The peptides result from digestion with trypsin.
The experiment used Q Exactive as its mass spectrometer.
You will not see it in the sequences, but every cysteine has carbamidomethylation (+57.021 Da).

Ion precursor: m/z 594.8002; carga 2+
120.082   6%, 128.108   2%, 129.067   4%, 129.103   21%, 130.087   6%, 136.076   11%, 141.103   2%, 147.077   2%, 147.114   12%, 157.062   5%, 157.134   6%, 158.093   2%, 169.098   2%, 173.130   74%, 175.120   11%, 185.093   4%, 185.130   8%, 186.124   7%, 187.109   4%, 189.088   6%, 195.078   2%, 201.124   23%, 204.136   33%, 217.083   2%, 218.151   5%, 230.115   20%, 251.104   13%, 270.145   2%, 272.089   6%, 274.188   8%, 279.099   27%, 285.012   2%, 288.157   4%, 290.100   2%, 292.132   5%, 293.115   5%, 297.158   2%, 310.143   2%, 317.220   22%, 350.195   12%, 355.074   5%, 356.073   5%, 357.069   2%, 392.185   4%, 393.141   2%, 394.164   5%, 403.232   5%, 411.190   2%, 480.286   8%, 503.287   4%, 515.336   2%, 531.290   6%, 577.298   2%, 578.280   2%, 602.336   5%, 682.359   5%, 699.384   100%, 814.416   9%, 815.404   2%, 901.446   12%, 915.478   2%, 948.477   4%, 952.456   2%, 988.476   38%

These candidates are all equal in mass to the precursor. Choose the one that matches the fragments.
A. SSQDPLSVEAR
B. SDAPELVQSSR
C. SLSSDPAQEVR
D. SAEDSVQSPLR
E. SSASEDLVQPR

Answer: C, SLSSDPAQEVR. Series b and y, matched ions: 1 for A, 2 for B, 12 for C, 1 for D and 1 for E.

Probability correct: 0.99
Peaks accounted for: 141.103 = internal PA-CO | 158.093 = y1-NH3 | 169.098 = internal PA | 173.130 = a2 | 175.120 = y1 | 201.124 = b2 | 270.145 = b3-H2O | 272.089 = internal SSD-H2O | 274.188 = y2 | 288.157 = b3 | 290.100 = internal SSD | 297.158 = internal PAQ | 350.195 = y6^2 | 403.232 = y3 | 531.290 = y4 | 602.336 = y5 | 682.359 = y6-NH3 | 699.384 = y6 | 814.416 = y7 | 901.446 = y8 | 988.476 = y9